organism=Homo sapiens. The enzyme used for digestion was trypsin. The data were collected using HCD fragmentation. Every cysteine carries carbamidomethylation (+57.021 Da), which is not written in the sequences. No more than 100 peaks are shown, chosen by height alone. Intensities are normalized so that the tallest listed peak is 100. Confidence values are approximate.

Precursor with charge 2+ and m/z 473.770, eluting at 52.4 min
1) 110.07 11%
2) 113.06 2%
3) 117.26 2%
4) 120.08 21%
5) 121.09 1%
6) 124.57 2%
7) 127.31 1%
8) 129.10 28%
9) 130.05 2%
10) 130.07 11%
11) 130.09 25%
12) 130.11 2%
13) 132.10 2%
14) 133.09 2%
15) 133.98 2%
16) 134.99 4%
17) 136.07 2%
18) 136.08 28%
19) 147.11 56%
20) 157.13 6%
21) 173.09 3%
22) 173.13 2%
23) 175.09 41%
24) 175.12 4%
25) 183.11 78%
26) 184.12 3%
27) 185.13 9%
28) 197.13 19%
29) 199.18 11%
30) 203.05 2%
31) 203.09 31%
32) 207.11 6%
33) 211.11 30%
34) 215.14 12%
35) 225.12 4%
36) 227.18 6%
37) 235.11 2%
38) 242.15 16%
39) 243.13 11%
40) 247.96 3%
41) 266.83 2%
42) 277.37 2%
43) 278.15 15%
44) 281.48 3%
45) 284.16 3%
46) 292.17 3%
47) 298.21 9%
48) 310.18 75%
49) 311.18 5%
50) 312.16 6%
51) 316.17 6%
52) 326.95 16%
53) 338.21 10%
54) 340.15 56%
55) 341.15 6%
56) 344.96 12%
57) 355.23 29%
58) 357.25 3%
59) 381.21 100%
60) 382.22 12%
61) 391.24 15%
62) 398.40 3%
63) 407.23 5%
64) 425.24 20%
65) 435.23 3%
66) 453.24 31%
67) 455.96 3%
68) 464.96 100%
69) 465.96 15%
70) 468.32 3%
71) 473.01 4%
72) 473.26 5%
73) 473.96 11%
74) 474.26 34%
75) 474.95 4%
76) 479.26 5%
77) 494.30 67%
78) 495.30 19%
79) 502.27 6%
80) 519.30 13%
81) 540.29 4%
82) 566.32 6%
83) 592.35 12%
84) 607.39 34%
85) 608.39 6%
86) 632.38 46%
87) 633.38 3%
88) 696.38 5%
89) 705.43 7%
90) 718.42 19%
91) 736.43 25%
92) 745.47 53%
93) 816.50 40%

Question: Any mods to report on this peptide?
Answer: Yes. To report: cyclisation to pyroglutamate on the N-terminus.

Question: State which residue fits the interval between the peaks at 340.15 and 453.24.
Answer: Observed 113.09, residue mass 113.08, matched to leucine or isoleucine (L/I).

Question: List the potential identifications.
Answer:
#1 (-17.03)-QVELLAYK: high

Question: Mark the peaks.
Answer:
y1	147.11
y2	310.18
y3	381.21
y4	494.30
y5	607.39
y6	736.43
b2	211.11
b3	340.15
b4	453.24
b5	566.32
y1-H2O	129.10
y1-NH3	130.09
y2-H2O	292.17
y6-H2O	718.42
b4-H2O	435.23
a2	183.11
a3	312.16
a4	425.24
int. LA-CO	157.13
int. LA	185.13
int. LL-CO	199.18
int. AY-CO	207.11
int. EL-CO	215.14
int. EL-H2O	225.12
int. LL	227.18
int. AY	235.11
int. EL	243.13
int. LLA	298.21
imm(Y)	136.08
a2 isotope	184.12
y2 isotope	311.18
b3 isotope	341.15
y3 isotope	382.22
y4 isotope	495.30
y5 isotope	608.39

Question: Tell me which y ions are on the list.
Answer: y1, y2, y3, y4, y5 and y6.

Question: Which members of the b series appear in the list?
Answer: b2, b3, b4 and b5.